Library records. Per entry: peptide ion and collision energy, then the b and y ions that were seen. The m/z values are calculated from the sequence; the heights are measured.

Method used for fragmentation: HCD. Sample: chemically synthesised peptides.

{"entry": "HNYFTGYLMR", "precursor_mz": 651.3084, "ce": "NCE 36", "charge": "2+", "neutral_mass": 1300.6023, "mz": [1164.551,252.109,1050.508,887.444,175.119,740.376,639.328,415.172,582.307,306.159,419.243,720.310,562.241,883.373,996.457], "intensity": [100,99,87,59,44,40,24,13,8,6,6,4,3,3,1], "assignment": ["y9","b2","y8","y7","y1","y6","y5","b3","y4","y2","y3","b6","b4","b7","b8"]}

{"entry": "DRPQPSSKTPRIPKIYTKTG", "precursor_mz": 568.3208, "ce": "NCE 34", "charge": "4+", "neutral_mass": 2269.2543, "mz": [497.247,177.087,569.293,795.472,794.950,272.135,682.377,698.732,305.182,499.257,530.302,637.385,687.909,249.127,681.331,768.363,567.997,297.653,369.188,406.230,656.034,341.169,530.651,622.351,417.558,625.834,751.956,851.492,887.515,896.458,592.012,730.902,838.988,933.023,983.547], "intensity": [100,66,57,34,30,26,23,21,19,19,17,17,17,15,15,15,13,11,11,11,11,9,9,9,6,6,6,6,6,6,4,4,4,4,2], "assignment": ["b4","y2","y5","y14^2+","b14^2+","b2","y6","b18^3+","y3","b9^2+","b14^3+","y11^2+","y12^2+","b4^2+","b6","b7","b15^3+","b5^2+","b3","y4","b17^3+","b6^2+","y14^3+","b16^3+","b11^3+","b11^2+","y13^2+","b15^2+","y16^2+","b8","y16^3+","b13^2+","y15^2+","b16^2+","b17^2+"]}

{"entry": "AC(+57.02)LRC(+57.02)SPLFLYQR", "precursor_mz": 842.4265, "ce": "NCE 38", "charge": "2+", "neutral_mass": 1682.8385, "mz": [175.119,232.075,936.530,1183.593,1105.528,958.460,1023.562,466.241,501.260,726.393,579.325,1218.612,748.323,303.178,726.893,479.733,553.268,423.191,345.159,1381.676,839.477,1509.734,661.291,374.665,670.351], "intensity": [100,83,82,73,62,60,52,32,27,26,25,25,24,21,17,16,15,14,10,10,8,7,6,3,2], "assignment": ["y1","b2","y7","y9","b9","b8","y8","y3","b4","y5","y4","b10","b6","y2","y11^2+","b8^2+","b9^2+","b7^2+","b3","b11","y6","b12","b5","b6^2+","y10^2+"]}

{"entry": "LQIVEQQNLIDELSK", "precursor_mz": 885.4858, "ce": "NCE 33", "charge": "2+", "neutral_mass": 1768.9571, "mz": [242.150,355.234,1316.669,1415.738,591.298,1528.822,234.145,931.509,476.271,704.383,1059.568,1187.627,817.467,347.229,147.113,454.302,583.345,708.372,711.404,839.462,1066.589], "intensity": [100,32,26,21,20,13,11,11,10,10,9,8,7,6,5,5,3,2,2,2,2], "assignment": ["b2","b3","y11","y12","y5","y13","y2","y8","y4","y6","y9","y10","y7","y3","y1","b4","b5","y12^2+","b6","b7","b9"]}

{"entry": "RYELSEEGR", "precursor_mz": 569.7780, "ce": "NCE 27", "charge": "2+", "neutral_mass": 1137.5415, "mz": [232.140,907.416,361.183,778.373,982.448,690.342,449.214,175.119,964.437,562.298,577.258,649.330,819.384,320.172,490.226], "intensity": [100,69,40,37,24,18,17,13,11,9,6,6,6,3,1], "assignment": ["y2","b7","y3","b6","y8","y6","b3","y1","b8","b4","y5","b5","y7","b2","y4"]}

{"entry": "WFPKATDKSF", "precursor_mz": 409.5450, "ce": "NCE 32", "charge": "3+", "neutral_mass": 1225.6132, "mz": [166.086,447.240,668.325,253.118,796.420,496.240,398.714,597.288,381.213,520.774,893.473,334.155,299.148], "intensity": [100,40,29,25,20,16,14,14,13,12,6,3,2], "assignment": ["y1","y8^2+","y6","y2","y7","y4","y7^2+","y5","y3","y9^2+","y8","b2","y5^2+"]}

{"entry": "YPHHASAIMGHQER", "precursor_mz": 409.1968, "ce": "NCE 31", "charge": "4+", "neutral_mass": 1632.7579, "mz": [626.300,757.341,618.799,432.220,458.555,285.143,379.174,175.119,569.279,313.654,412.868,490.905,550.269,1028.494,435.716,870.425,514.751,304.162,1099.531,471.235,261.123,764.347,268.124], "intensity": [100,96,61,45,44,41,39,36,30,29,27,25,24,23,18,16,14,13,13,7,6,5,4], "assignment": ["y5","y6","y11^2+","y3","y12^3+","y4^2+","y6^2+","y1","y4","y5^2+","y11^3+","y13^3+","y10^2+","y9","y7^2+","y7","y9^2+","y2","y10","y8^2+","b2","b7","b4^2+"]}

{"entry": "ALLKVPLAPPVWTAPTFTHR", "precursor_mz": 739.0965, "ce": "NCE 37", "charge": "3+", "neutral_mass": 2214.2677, "mz": [758.394,806.550,930.479,1116.558,829.432,525.376,705.370,175.119,1312.680,185.128,379.701,622.429,298.213,661.342,1215.627,560.294,426.307,735.513,1099.724,413.226,452.305,312.178,403.779,415.219,1409.732,311.718,903.603], "intensity": [100,79,49,42,38,31,30,24,20,16,13,13,11,11,10,9,8,8,7,6,6,5,5,5,4,3,2], "assignment": ["y6","b8","y8","y9","y7","b5","y12^2+","y1","y11","b2","y6^2+","b6","b3","y5","y10","y4","b4","b7","b11","y3","b9^2+","y2","b8^2+","y7^2+","y12","b6^2+","b9"]}

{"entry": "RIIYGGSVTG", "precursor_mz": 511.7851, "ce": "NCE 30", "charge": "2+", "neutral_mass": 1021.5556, "mz": [846.483,177.087,747.415,474.269,660.383,383.277,546.340,374.211,603.361,276.155,270.192,302.184,330.695], "intensity": [100,94,63,48,13,11,9,4,4,3,1,1,1], "assignment": ["b8","y2","b7","b9^2+","b6","b3","b4","b7^2+","b5","y3","b2","b5^2+","b6^2+"]}

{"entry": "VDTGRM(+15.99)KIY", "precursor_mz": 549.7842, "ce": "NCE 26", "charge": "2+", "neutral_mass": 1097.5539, "mz": [459.247,442.737,804.403,402.705,500.250,295.165,215.103,884.466,182.081,783.418,917.487,676.308,999.493,316.150,529.273], "intensity": [100,56,20,12,12,11,7,6,5,3,3,2,2,1,1], "assignment": ["b8^2+","y7^2+","b7","b7^2+","y8^2+","y2","b2","y7","y1","y6","b8","b6","y8","b3","b5"]}

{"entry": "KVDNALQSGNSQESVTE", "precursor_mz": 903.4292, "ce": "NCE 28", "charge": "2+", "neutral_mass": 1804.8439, "mz": [249.108,769.420,641.362,686.329,1557.750,1371.650,729.845,829.903,856.452,1027.517,528.278,1114.549,1242.607,148.060,1458.682,343.198,557.778,348.177,435.209,621.807,779.379,913.474,1037.438,1165.497,457.241,564.251,228.171,514.262,692.310,950.406,1278.581], "intensity": [100,43,36,22,19,17,15,15,15,15,14,12,11,10,9,8,8,7,7,7,7,6,6,6,5,5,3,3,3,3,2], "assignment": ["y2","b7","b6","b13^2+","b15","b13","b14^2+","b16^2+","b8","b10","b5","b11","b12","y1","b14","b3","b11^2+","y3","y4","b12^2+","b15^2+","b9","y10","y11","b4","y5","b2","b10^2+","y6","y9","y12"]}

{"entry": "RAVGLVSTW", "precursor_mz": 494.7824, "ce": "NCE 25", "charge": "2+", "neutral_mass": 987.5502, "mz": [784.468,205.097,596.388,683.420,306.145,497.319,393.177,384.235,298.698,327.214,342.214,492.245], "intensity": [100,82,76,49,40,29,11,5,4,3,3,3], "assignment": ["b8","y1","b6","b7","y2","b5","y3","b4","b6^2+","b3","b7^2+","y4"]}

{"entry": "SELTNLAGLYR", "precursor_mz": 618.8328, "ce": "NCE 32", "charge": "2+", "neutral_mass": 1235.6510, "mz": [579.325,217.082,907.500,806.452,508.288,1020.584,692.409,330.166,338.182,175.119,431.214,658.341,451.266,545.257], "intensity": [100,86,82,64,55,37,36,17,12,11,7,6,5,3], "assignment": ["y5","b2","y8","y7","y4","y9","y6","b3","y2","y1","b4","b6","y3","b5"]}

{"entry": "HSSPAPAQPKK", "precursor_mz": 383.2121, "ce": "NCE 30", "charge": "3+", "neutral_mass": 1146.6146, "mz": [312.130,480.220,372.261,668.409,334.708,571.356,225.098,147.113,275.208,205.095,500.319,289.140,648.310,739.446], "intensity": [100,96,87,84,46,34,32,16,13,10,8,7,6,2], "assignment": ["b3","b5","y3","y6","y6^2+","y5","b2","y1","y2","b4^2+","y4","b6^2+","b7","y7"]}